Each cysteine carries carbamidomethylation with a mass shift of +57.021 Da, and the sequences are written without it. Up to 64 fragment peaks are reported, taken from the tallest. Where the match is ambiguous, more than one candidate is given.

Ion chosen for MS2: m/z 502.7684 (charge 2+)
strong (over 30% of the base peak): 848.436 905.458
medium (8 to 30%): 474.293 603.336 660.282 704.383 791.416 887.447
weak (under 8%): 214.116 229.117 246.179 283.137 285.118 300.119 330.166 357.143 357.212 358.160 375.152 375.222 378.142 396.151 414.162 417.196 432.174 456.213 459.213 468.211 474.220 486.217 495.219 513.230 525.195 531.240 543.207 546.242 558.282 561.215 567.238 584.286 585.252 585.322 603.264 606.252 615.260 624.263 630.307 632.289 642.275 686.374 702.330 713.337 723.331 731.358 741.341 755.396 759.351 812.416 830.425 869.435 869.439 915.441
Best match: VGGSTEVEVK
Est. probability: 99%
Alternatives: none found
PTMs: none; Chemical formula: C42H73N11O17; Calculated mass: 1003.5186 Da; Precursor mass error: +3.6 ppm; Matched intensity: 75%; Bond coverage: 8 of 9; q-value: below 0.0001; Taxon: Caulobacter vibrioides; Order not fixed by the main ion series: V9-K10
Peak assignments: 214.116 [b3], 229.117 [internal EV], 246.179 [y2], 283.137 [b4-H2O], 330.166 [internal TEV], 357.212 [y3-H2O], 358.160 [internal EVE], 375.152 [internal GSTE], 375.222 [y3], 417.196 [internal STEV], 474.293 [y4], 513.230 [b6-H2O], 531.240 [b6], 585.322 [y5-H2O], 603.336 [y5], 630.307 [b7], 686.374 [y6-H2O], 704.383 [y6], 731.358 [a8], 741.341 [b8-H2O], 759.351 [b8], 791.416 [y7], 830.425 [y8-H2O], 848.436 [y8], 887.447 [y9-H2O], 905.458 [y9]

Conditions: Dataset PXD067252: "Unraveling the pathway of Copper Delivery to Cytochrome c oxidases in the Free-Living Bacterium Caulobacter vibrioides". Source organism: Caulobacter vibrioides NA1000. Sample details: strain: NA1000; material: whole cells. Digestion: trypsin. The experiment used timsTOF Pro as its mass spectrometer.